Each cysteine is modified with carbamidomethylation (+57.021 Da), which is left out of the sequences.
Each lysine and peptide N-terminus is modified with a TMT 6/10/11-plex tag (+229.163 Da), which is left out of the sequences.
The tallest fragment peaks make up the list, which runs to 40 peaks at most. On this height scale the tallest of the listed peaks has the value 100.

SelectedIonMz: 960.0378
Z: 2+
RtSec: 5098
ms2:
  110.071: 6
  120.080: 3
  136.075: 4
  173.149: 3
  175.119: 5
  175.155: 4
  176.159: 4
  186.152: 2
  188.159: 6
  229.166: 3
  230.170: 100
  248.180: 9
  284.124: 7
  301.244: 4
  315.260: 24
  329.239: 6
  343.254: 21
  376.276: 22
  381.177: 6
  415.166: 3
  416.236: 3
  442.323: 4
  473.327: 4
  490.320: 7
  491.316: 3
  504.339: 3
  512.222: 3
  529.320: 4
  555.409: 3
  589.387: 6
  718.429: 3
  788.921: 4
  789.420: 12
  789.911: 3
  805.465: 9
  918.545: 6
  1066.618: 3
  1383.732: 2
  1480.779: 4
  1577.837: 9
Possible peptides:
1. IPPGEMFLSEVNK - secure
Mods: only the fixed ones
Monoisotopic mass: 1918.0640 Da
Error: -1.5 ppm
Share of listed intensity explained: 66%
Bond coverage: 7 of 12
Taxon: Mus musculus
Precursor neutral mass: 1918.061 Da
Peaks accounted for: 120.080 -> immonium F, 230.170 -> tag ion, 284.124 -> internal PGE, 315.260 -> a(1), 343.254 -> b(1), 376.276 -> y(1), 381.177 -> internal PPGE, 415.166 -> internal PGEM, 490.320 -> y(2), 589.387 -> y(3), 718.429 -> y(4), 788.921 -> y(12)++, 805.465 -> y(5), 918.545 -> y(6)

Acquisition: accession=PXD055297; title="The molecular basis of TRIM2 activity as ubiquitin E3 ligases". The study's record names Homo sapiens and Mus musculus. Experimental condition: method: TMT isobaric labelling, high pH reversed-phase fractionation, nanoLC-MS/MS DDA; fraction: fraction 3. Peptides were produced with trypsin as the protease. Note that fragmentation was by HCD.